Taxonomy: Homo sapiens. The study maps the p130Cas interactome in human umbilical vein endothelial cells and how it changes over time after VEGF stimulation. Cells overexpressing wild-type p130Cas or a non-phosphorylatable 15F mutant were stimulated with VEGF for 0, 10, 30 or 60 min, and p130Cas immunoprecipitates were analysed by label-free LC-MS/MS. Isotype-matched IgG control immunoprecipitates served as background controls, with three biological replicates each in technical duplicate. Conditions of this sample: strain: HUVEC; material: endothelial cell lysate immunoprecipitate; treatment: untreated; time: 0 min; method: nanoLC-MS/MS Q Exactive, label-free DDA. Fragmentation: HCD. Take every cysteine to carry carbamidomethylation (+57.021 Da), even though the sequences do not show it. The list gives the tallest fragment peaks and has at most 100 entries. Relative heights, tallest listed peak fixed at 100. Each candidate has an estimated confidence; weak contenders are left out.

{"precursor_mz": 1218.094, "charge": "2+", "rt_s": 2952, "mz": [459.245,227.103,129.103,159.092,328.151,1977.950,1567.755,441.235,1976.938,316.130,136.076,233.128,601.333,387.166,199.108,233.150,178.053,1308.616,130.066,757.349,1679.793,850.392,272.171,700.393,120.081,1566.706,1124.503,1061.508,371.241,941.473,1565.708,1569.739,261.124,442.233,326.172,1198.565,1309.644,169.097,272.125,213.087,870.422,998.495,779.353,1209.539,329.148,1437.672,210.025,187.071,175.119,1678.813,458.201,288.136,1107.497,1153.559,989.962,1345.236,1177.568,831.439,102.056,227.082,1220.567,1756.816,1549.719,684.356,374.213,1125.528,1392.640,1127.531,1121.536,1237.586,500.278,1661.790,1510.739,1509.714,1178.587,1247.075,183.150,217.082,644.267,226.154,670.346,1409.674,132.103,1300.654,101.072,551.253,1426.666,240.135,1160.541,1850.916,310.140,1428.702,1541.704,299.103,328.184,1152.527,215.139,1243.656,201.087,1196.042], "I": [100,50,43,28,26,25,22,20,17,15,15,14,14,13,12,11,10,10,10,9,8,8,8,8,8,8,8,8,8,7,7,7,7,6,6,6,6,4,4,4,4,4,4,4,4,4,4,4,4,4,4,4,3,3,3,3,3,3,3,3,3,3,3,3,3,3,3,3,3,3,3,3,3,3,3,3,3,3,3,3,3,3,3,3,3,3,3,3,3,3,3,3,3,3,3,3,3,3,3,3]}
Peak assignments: 132.103 is y(1)+, 233.150 is y(2)+, 459.245 is y(4)+, 1124.503 is y(10)+, 1237.586 is y(11)+, 1308.616 is y(12)+, 1437.672 is y(13)+, 1565.708 is y(14)+, 1678.813 is y(15)+, 1977.950 is y(18)+, 316.130 is b(2)+, 387.166 is b(3)+, 458.201 is b(4)+, 644.267 is b(6)+, 757.349 is b(7)+, 870.422 is b(8)+, 998.495 is b(9)+, 1127.531 is b(10)+, 1198.565 is b(11)+, 1426.666 is b(13)+, 1756.816 is b(16)+, 1976.938 is b(18)+, 1152.527 is b(21)++, 215.139 is y(2)-H2O+, 441.235 is y(4)-H2O+, 1107.497 is y(10)-NH3+, 1220.567 is y(11)-NH3+, 1661.790 is y(15)-NH3+, 1409.674 is b(13)-NH3+, 288.136 is a(2)+, 187.071 is internal EG, 199.108 is internal PE-CO, 201.087 is internal EA, 227.103 is internal PE, 233.128 is internal YP-CO, 261.124 is internal YP, 272.125 is internal EAA, 310.140 is internal PET-H2O, 328.151 is internal PET, 101.072 is Imm-Q, 102.056 is Imm-E, 136.076 is Imm-Y, 159.092 is Imm-W, 1566.706 is y(14)+ M+1
Candidates:
1. WEAAEGLLQEALDKDSGYPETL (prob. 0.99)
Modifications: none | Theoretical neutral mass: 2434.1540 Da | Explained intensity: 61% | Organism: Homo sapiens | Order not fixed by the main ion series: W1-E2, E5-G6, K14-S16, G17-Y18, P19-E20